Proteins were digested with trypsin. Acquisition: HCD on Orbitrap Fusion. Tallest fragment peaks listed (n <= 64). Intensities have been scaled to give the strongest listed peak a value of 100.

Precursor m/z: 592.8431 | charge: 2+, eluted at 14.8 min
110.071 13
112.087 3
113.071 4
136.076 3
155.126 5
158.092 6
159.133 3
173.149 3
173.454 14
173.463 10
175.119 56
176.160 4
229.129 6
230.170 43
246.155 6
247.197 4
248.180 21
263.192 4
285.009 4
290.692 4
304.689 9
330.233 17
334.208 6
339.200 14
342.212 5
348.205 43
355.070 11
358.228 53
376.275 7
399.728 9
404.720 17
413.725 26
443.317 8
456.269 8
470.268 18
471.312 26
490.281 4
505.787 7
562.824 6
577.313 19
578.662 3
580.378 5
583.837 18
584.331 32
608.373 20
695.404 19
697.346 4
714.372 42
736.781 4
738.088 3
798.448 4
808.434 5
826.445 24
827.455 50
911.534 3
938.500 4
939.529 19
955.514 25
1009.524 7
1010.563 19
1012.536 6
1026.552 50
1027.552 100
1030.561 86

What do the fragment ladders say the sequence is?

Given a precursor m/z of 592.8431 and a charge of 2+, the neutral mass equals 1183.672 Da.

y ladder, starting at 19.018 for water plus a proton, read from the C-terminus:
y1 175.119: +156.101 = R
y2 246.155: +71.036 = A
y4 490.281: +244.126 = a gap that fits F + P, or L/I + M (order open)
y5 577.313: +87.032 = S
y6 714.372: +137.059 = H
y7 827.455: +113.083 = L/I
Delta mass, final y ion to intact peptide (MH+): 357.22 = Q with the terminal +229.16

Reading the b ions from the N-terminus, with a proton (1.007) as the start:
b1 358.228: +357.221 = Q with the terminal +229.16
b2 471.312: +113.084 = L/I
b3 608.373: +137.061 = H
b4 695.404: +87.031 = S
b5 826.445: +131.041 = M
b6 939.529: +113.084 = L/I
b7 1010.563: +71.034 = A
Remaining mass between the last b ion and MH+ - H2O: 156.11 = R

The matching sequence is [TMT6plex]-QIHSMIAR, which has a calculated mass of 1183.670 Da. These steps cannot tell L from I.

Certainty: 99%
Matched peaks:
m/z 110.07: imm(H)
m/z 112.09: imm(R-NH3)
m/z 158.09: y1-NH3
m/z 175.12: y1
m/z 229.13: y2-NH3
m/z 230.17: cleaved tag
m/z 246.16: y2
m/z 330.23: a1
m/z 339.20: b4-H2O++
m/z 342.21: y3-NH3
m/z 348.21: b4++
m/z 358.23: b1
m/z 404.72: b5-H2O++
m/z 413.73: b5++
m/z 443.32: a2
m/z 470.27: b6++
m/z 471.31: b2
m/z 490.28: y4
m/z 505.79: b7++
m/z 577.31: y5
m/z 580.38: a3
m/z 583.84: p-H2O++
m/z 584.33: p-NH3++
m/z 608.37: b3
m/z 695.40: b4
m/z 697.35: y6-NH3
m/z 714.37: y6
m/z 798.45: a5
m/z 808.43: b5-H2O
m/z 826.45: b5
m/z 827.46: y7
m/z 911.53: a6
m/z 939.53: b6
m/z 1010.56: b7